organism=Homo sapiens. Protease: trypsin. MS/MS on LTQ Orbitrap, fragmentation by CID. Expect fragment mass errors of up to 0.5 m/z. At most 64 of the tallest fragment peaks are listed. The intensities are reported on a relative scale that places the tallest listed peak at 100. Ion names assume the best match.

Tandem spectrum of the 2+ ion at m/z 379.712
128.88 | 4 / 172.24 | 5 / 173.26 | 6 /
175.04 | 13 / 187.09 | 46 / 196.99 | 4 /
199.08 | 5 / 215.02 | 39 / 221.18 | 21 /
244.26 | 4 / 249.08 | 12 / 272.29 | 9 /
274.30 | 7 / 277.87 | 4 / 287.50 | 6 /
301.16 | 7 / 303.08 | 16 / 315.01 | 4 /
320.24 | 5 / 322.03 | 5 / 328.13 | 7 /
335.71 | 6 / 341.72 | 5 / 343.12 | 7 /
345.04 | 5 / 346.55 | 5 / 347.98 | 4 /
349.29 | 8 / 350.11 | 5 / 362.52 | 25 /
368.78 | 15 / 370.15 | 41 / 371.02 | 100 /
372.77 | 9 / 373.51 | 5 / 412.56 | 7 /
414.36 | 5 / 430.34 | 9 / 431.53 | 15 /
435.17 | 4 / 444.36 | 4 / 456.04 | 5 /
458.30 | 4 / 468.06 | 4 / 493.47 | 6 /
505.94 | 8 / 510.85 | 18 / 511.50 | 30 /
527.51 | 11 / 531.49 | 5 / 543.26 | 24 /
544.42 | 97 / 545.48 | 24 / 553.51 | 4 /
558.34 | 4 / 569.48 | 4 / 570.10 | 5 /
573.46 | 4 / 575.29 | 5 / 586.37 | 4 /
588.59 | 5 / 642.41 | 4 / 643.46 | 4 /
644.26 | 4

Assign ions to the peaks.
175.04	y1
303.08	y2
544.42	y5
215.02	b2
456.04	b5
196.99	b2-18
187.09	a2
371.02	prec-18^2
545.48	y5 M+1

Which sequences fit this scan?
ITGPSQR
Certainty: fairly confident

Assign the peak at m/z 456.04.
The ion b5 gives the peak at m/z 456.04; it corresponds to the first 5 residues (ITGPS), charge 1+.